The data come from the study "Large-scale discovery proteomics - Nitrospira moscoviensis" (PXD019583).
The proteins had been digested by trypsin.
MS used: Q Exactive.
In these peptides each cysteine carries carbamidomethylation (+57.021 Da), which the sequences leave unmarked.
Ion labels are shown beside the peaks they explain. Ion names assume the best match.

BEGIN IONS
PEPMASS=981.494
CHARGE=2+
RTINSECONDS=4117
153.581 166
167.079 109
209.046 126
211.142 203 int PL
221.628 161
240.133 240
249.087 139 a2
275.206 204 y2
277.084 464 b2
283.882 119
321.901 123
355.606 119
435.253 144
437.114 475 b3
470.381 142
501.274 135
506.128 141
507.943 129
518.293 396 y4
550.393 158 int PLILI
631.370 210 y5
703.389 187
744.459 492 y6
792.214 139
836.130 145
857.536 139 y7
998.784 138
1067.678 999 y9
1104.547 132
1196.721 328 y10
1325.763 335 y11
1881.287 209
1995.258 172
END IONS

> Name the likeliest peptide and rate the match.
M[Oxidation]ECSLEEPLILINEKK
Match probability: 99%

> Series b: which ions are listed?
b2 and b3.

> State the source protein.
Chaperonin GroEL (groEL, A0A0K2G9S5), residues 210 to 225.